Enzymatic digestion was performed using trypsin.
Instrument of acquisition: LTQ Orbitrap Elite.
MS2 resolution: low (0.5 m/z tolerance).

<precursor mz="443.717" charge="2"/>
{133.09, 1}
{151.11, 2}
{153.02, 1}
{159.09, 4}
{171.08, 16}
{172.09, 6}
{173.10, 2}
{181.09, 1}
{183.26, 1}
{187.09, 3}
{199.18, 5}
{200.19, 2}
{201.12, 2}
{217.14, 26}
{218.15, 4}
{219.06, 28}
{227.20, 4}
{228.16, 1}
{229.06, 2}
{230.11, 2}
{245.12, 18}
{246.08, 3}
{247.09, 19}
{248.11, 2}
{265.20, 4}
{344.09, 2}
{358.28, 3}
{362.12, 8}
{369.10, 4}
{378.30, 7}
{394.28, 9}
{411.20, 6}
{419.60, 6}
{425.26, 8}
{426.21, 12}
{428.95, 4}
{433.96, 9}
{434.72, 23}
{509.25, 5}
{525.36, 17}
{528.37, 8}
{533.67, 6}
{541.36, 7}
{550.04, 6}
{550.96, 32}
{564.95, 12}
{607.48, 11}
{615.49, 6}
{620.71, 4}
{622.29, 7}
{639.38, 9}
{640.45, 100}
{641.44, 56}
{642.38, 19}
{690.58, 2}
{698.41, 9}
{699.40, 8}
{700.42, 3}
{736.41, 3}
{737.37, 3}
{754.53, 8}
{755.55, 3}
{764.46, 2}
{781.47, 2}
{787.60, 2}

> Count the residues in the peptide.
7 residues.

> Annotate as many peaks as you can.
* 265.20 = y2
* 378.30 = y3
* 525.36 = y4
* 640.45 = y5
* 247.09 = b2
* 362.12 = b3
* 509.25 = b4
* 622.29 = b5
* 736.41 = b6
* 219.06 = a2
* 434.72 = p-H2O++
* 641.44 = y5 isotope

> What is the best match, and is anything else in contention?
DMDFLNK[+4.0251] (0.99)

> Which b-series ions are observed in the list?
b2, b3, b4, b5 and b6.

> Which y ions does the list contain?
y2, y3, y4 and y5.

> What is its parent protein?
Phosphatidylinositol 5-phosphate 4-kinase type-2 gamma (PIP4K2C, Q8TBX8), residues 242 to 248.

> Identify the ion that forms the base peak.
The ion y5 gives the peak at m/z 640.45; it corresponds to the last 5 residues (DFLNK), charge 1+.